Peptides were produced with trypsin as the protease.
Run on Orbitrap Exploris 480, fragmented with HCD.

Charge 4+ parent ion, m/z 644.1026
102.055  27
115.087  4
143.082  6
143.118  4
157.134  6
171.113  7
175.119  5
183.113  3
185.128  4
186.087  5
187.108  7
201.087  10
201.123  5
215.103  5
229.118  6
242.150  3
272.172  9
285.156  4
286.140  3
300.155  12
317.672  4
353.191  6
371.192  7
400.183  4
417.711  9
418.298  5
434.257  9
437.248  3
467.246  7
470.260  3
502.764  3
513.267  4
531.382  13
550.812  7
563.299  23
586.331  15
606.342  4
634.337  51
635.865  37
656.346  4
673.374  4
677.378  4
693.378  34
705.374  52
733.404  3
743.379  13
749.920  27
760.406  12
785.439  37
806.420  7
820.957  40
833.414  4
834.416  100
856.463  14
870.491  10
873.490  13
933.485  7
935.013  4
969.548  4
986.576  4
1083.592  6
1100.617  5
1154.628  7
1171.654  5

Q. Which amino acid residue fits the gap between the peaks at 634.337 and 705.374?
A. Gap: 71.037 | Match: alanine (A) | Residue mass: 71.037

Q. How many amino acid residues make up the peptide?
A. A total of 22 residues.

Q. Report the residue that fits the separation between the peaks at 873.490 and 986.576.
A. Gap of 113.086 observed, consistent with residue mass 113.084 for leucine or isoleucine (L/I).

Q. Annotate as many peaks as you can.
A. imm E (102.055), int AA-CO (115.087), int AA (143.082), int VA-CO (143.118), int AL-CO (157.134), int VA (171.113), y1 (175.119), int IS-H2O (183.113), int AL (185.128), int AN (186.087), int DV-CO (187.108), int EA (201.087), int IS (201.123), int DV (215.103), int EV (229.118), int VAA (242.150), y2 (272.172), int VAN (285.156), int DVA (286.140), int AEV (300.155), int AAEV (371.192), int DVAN (400.183), b1 (434.257), y8(2+) (437.248), y10(2+) (550.812), b2 (563.299), a3 (606.342), b3 (634.337), y12(2+) (635.865), y6-NH3 (656.346), y6 (673.374), a4 (677.378), y13(2+) (693.378), b4 (705.374), y7-NH3 (743.379), y14(2+) (749.920), y7 (760.406), y15(2+) (785.439), a5 (806.420), y16(2+) (820.957), b5 (834.416), y8-NH3 (856.463), y17(2+) (870.491), y8 (873.490), b6 (933.485), y18(2+) (935.013), y9-NH3 (969.548), y9 (986.576), y10-NH3 (1083.592), y10 (1100.617), y11-NH3 (1154.628), y11 (1171.654)

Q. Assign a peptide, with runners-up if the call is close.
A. (+304.21)-EEAAEVAALDVANIISSTGRPR (prob. 99%)